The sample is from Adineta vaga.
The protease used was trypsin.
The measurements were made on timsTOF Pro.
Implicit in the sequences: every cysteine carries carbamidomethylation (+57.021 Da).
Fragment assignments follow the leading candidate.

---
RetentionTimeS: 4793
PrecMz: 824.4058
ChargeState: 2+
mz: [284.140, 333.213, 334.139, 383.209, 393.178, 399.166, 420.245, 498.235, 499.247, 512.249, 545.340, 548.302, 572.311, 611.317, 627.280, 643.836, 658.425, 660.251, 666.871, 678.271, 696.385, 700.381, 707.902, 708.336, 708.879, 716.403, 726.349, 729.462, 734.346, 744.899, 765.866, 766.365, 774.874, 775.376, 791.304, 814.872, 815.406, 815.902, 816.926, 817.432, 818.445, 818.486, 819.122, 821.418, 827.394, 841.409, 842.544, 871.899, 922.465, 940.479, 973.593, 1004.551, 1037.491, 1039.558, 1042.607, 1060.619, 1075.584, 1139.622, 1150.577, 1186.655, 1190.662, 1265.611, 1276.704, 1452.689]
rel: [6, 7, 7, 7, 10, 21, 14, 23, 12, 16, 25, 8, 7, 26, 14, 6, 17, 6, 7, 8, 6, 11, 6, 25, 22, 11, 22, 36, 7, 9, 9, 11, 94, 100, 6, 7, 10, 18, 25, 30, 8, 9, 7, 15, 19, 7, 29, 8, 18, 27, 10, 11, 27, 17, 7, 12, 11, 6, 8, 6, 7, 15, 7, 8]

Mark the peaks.
* 1037.491 = y9
* 940.479 = b8
* 611.317 = b5
* 708.336 = y6
* 498.235 = int(PWDV)
* 726.349 = b6
* 399.166 = int(PWD)
* 827.394 = b7
* 815.902 = prec-H2O²⁺ iso1
* 922.465 = y8
* 512.249 = b4
* 821.418 = y7
* 420.245 = y4
* 815.406 = prec-H2O²⁺
* 548.302 = y5
* 333.213 = y3

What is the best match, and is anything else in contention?
LPWDVDTICQSVSK (prob. 99%)

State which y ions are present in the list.
y3, y4, y5, y6, y7, y8 and y9.

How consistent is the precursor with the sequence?
The computed m/z is 824.4060; the error is therefore -0.2 ppm.